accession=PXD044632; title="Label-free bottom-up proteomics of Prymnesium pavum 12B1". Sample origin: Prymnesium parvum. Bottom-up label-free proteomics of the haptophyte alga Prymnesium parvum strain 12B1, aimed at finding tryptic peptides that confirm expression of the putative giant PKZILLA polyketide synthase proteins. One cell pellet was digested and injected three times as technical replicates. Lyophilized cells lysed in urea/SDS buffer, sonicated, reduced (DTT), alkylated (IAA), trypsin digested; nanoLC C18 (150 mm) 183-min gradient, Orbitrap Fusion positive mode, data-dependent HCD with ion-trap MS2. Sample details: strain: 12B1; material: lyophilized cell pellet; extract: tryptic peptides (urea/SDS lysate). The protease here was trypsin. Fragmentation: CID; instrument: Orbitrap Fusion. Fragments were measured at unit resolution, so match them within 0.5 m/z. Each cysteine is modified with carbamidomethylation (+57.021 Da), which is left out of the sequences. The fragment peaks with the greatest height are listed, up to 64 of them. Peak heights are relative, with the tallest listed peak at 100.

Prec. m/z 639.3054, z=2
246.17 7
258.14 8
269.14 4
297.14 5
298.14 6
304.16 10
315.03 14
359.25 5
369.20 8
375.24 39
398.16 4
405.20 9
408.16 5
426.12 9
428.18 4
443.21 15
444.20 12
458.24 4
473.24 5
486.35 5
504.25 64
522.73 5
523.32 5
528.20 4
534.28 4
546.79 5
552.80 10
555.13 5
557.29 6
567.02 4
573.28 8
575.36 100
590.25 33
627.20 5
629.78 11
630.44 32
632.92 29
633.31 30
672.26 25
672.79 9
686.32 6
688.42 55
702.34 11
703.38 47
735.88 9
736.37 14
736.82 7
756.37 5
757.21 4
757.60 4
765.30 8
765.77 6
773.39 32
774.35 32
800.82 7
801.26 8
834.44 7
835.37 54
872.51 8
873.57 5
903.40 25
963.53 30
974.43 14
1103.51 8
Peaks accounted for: 304.16 y(2)+, 375.24 y(3)+, 504.25 y(4)+, 575.36 y(5)+, 688.42 y(6)+, 835.37 y(7)+, 963.53 y(8)+, 546.79 y(9)++, 315.03 b(4)+, 443.21 b(5)+, 590.25 b(6)+, 703.38 b(7)+, 774.35 b(8)+, 903.40 b(9)+, 974.43 b(10)+, 1103.51 b(11)+, 557.29 y(5)-H2O+, 297.14 b(4)-H2O+, 298.14 b(4)-NH3+, 426.12 b(5)-NH3+, 573.28 b(6)-NH3+, 686.32 b(7)-NH3+, 756.37 b(8)-H2O+, 630.44 prec-H2O++
Plausible peptides: {"GGAEQFIAEAER": 0.99}
Error: -6.7 ppm | Matched intensity: 63% | Bonds covered: 9 of 11 | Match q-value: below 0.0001 | Source protein: T-complex protein 1 subunit eta (AB1Y20_012104, A0AB34IPZ6) | Residues: 382-393 | Precursor neutral mass: 1276.596 Da